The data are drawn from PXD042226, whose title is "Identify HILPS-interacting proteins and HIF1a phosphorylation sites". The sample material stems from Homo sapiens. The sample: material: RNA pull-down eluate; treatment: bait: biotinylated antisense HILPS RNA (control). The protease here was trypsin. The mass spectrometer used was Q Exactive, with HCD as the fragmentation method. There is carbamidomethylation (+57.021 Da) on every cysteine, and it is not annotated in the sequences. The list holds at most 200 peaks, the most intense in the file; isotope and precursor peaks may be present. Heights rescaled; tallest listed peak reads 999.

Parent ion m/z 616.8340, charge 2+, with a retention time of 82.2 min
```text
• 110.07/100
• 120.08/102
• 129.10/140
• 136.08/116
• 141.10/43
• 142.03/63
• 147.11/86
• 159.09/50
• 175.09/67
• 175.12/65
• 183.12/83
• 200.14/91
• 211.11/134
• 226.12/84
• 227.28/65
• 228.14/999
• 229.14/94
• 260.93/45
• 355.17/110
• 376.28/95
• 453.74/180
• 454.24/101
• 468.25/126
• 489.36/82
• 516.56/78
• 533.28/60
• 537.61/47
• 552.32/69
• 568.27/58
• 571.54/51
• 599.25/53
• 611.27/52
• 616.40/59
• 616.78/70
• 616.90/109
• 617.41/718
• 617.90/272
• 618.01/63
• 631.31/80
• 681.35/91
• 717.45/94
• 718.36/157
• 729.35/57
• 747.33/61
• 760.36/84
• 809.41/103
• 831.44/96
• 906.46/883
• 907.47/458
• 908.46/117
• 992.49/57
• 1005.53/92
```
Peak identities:
147.11: y1+
809.41: y6+
906.46: y7+
453.74: y7++
1005.53: y8+
228.14: b2+
552.32: b5+
129.10: y1-H2O+
211.11: b2-NH3+
200.14: a2+
226.12: internal-PQ
355.17: internal-PQE
468.25: internal-PQEL
631.31: internal-PQELY
760.36: internal-PQELYE
136.08: imm Y
229.14: b2+ isotope
454.24: y7++ isotope
907.47: y7+ isotope
Peptide: LNVPQELYEK
Probability correct: 99%
Close rivals: n/a
PTMs: none | Molecular formula: C56H89N13O18 | Mass error: +7.0 ppm | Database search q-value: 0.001 | Species: Homo sapiens | Neutral mass: 1231.653 Da | Termini: one end was not made by the enzyme | Order not fixed by the main ion series: L1-N2, E6-E9